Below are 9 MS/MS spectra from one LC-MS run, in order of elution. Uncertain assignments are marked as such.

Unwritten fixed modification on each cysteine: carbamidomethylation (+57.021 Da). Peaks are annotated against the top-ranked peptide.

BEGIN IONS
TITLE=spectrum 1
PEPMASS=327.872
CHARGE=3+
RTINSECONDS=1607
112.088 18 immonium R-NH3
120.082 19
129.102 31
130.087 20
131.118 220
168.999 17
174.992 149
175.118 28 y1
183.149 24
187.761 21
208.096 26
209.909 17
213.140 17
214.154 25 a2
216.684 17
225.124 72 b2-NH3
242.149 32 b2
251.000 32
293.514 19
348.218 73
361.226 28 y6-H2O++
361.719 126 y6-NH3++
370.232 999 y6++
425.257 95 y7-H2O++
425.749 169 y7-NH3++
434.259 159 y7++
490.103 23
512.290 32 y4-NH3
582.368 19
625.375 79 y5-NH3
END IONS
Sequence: IQPLRTPR isolated at M+1 [0.55]

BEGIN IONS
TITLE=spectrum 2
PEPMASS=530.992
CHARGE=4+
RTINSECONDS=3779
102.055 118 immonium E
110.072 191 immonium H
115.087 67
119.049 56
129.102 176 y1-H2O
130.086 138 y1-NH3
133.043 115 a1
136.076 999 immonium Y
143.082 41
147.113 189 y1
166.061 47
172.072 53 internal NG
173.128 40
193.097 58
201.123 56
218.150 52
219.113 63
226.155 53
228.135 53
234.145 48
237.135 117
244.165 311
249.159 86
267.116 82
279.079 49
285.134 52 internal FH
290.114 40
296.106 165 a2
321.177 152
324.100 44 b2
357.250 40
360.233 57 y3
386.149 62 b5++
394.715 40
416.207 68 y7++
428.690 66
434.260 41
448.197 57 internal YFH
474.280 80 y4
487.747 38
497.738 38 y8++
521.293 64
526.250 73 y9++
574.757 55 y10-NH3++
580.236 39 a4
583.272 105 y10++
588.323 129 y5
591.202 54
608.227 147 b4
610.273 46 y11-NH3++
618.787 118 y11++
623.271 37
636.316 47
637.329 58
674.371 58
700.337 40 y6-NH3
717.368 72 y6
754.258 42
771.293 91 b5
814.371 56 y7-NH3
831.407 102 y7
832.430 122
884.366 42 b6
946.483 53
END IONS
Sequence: CYFHYLANGYNENNGRK isolated at M+1 [0.99]

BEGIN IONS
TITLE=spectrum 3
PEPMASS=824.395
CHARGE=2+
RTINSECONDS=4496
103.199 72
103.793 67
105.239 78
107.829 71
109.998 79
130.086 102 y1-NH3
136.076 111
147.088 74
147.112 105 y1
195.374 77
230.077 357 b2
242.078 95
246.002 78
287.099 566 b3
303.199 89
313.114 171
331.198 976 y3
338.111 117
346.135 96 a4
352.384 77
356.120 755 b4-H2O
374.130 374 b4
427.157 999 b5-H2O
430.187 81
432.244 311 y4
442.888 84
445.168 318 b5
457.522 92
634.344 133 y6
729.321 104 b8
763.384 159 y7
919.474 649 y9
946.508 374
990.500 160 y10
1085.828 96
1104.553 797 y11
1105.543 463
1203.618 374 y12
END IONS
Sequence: [Carbamyl]-ADGSAVNAGVETTTPSK [0.90]

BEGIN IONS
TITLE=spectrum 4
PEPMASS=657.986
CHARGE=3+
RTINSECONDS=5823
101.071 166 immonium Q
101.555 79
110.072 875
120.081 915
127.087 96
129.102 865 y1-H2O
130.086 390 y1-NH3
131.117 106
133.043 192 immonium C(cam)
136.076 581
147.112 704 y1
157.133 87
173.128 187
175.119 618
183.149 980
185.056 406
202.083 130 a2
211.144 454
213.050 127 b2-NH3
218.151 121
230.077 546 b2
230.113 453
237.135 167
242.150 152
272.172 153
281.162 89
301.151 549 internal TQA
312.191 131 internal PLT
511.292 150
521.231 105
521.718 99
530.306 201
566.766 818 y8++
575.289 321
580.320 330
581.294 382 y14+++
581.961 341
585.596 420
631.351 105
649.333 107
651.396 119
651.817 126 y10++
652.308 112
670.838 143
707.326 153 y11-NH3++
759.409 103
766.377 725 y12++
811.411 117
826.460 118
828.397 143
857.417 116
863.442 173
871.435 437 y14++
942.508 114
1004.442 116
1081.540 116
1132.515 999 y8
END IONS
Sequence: DNPLTQAVPECQRWEK isolated at M+1 [0.90]

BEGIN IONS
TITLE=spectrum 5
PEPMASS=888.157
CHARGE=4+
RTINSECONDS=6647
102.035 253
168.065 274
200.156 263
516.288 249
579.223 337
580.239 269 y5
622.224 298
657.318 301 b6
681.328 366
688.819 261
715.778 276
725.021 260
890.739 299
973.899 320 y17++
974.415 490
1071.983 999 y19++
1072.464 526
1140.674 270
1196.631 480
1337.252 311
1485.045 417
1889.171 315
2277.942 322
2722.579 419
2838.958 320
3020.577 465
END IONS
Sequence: VRNEGTTSTLTMNPVSFGNEHSYLCTATCGSR isolated at M+2 [0.30]

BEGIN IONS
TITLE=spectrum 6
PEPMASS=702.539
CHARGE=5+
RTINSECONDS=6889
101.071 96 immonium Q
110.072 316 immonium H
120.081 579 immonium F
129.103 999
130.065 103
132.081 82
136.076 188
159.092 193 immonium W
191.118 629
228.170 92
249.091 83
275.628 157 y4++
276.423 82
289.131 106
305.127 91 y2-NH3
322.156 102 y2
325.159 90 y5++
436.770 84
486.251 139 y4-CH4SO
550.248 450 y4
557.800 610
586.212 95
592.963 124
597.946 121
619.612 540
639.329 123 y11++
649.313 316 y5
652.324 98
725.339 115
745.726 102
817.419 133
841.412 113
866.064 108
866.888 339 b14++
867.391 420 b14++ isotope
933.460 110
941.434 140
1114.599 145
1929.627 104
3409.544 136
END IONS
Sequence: WERPFDVEATKEEDFHVDQATTVKVPMM[Oxidation]R isolated at M+1 [0.40] / WERPFDVEATKEEDFHVDQATTVKVPM[Oxidation]MR isolated at M+1 [0.15]
The fragments leave the site open.

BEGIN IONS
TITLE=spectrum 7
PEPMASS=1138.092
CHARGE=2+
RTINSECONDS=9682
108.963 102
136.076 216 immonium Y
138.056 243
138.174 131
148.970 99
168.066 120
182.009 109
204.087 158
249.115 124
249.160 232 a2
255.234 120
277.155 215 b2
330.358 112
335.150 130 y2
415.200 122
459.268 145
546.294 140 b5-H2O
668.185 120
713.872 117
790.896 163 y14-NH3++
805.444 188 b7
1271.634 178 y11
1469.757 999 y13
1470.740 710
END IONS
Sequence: IYISSLQPTPEGNLEIALCR isolated at M+1 [0.60]

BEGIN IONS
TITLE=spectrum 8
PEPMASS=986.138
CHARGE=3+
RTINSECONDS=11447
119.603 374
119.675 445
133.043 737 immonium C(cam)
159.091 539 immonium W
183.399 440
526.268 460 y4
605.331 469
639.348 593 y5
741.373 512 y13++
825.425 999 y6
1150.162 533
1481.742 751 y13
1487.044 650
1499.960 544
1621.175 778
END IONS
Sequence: GLGSSGACAPVGWLCPSSASNLWLYTSR isolated at M+2 [0.60]

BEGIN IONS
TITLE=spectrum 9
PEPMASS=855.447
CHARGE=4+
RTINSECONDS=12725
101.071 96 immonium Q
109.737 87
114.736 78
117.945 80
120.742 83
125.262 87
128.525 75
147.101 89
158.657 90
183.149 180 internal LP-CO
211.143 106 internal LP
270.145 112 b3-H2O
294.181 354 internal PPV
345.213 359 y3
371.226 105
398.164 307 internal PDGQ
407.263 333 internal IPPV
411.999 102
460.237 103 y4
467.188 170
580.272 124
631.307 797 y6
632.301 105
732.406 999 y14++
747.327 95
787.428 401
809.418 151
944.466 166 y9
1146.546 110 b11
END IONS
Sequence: VTSVDMGSQQLPDGQSLPIPPVILAELGNDPTK isolated at M+2 [0.60]

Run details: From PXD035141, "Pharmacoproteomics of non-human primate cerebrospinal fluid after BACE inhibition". The sample material stems from Macaca mulatta. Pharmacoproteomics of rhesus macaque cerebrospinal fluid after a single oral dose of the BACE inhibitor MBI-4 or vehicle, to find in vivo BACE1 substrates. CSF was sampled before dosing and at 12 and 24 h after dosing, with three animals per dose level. CSF (50 µL) digested with LysC and trypsin by FASP, desalted on C18 STAGE tips. 1 µg peptides on EASY-nLC 1000, 50 cm C18 column, 270 min gradient, Q Exactive, top 10 fragmentation, label-free quantification. Sample conditions: material: cerebrospinal fluid. Protein digestion was performed with trypsin. Recorded with HCD fragmentation (instrument: Q Exactive).